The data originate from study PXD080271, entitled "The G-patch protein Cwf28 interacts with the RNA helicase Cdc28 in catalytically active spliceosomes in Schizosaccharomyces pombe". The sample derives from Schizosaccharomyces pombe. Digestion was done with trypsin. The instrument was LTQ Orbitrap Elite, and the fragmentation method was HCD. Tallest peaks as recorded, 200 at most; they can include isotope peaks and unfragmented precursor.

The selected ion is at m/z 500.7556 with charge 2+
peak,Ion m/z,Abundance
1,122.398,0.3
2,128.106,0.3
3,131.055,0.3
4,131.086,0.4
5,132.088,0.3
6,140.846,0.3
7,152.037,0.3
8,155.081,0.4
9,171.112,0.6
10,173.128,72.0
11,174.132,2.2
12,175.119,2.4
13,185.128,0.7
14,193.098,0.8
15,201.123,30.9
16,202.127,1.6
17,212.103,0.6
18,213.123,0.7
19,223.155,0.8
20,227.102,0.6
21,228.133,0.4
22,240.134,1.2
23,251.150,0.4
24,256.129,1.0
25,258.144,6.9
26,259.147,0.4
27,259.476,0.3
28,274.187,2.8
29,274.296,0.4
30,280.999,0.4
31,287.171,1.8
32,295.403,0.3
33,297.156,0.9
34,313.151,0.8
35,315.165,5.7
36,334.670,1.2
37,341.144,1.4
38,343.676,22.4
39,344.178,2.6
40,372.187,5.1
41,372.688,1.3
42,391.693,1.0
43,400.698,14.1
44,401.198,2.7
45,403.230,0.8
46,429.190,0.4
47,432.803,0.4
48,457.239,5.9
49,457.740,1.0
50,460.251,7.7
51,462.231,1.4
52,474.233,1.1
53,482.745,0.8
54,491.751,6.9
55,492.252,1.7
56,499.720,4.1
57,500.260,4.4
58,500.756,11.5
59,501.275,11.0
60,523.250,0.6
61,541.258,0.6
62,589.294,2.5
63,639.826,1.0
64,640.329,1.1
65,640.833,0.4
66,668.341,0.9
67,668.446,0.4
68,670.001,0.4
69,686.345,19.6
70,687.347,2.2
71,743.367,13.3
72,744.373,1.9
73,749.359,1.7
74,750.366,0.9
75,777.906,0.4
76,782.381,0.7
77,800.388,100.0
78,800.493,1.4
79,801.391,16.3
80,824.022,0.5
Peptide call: SLGGPEGEVR
Reliability: very high
Modifications: none
Calculated monoisotopic mass: 999.4985 Da
Error: -1.9 ppm
Explained intensity: 90%
Bond coverage: 9 of 9
Residues the ladder does not order: none
Annotation:
800.388,y8
173.128,a2
201.123,b2
343.676,y6^2
686.345,y6
801.391,y8+i
400.698,y8^2
743.367,y7
500.756,precursor^2
460.251,y4
491.751,precursor-H2O^2
258.144,b3
457.239,y9^2
315.165,b4
372.187,y7^2
274.187,y2
401.198,y8^2+i
344.178,y6^2+i
589.294,y5
175.119,y1
687.347,y6+i
174.132,a2+i
744.373,y7+i
287.171,a4
492.252,precursor-H2O^2+i
202.127,b2+i
341.144,int. GGPE
372.688,y7^2+i
334.670,y6-H2O^2
240.134,b3-H2O
457.740,y9^2+i
391.693,y8-H2O^2
297.156,b4-H2O
668.341,y6-H2O
403.230,y3
782.381,y8-H2O
212.103,int. GGP
227.102,int. PE
171.112,int. LG
523.250,b6-H2O
541.258,b6
259.147,b3+i
155.081,int. GP
228.133,int. LGG